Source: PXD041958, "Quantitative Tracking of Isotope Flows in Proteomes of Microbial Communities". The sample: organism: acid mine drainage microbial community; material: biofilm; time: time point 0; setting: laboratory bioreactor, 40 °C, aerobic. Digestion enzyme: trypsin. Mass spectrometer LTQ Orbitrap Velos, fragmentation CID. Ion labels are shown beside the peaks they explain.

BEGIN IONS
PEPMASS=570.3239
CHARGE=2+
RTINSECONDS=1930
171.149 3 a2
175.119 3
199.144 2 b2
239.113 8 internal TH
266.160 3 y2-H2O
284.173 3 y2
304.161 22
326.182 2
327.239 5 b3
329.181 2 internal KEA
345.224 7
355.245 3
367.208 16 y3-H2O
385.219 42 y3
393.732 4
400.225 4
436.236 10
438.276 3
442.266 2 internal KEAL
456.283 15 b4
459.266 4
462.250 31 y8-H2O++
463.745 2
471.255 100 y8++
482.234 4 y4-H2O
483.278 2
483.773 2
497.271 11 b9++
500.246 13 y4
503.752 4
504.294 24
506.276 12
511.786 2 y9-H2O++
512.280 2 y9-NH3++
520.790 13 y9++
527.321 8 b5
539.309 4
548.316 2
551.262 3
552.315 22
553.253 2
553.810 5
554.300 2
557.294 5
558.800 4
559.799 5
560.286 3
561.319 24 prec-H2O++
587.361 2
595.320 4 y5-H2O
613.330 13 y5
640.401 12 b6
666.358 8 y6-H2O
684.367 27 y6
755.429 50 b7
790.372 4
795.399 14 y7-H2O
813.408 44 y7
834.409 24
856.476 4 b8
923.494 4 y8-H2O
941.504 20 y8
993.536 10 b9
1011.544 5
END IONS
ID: VVKEALDTHK, probability 0.99
Mods: none; Calculated mass: 1138.6346 Da; Mass error: -1.2 ppm; Bonds covered: 9 of 9; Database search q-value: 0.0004; Precursor neutral mass: 1138.633 Da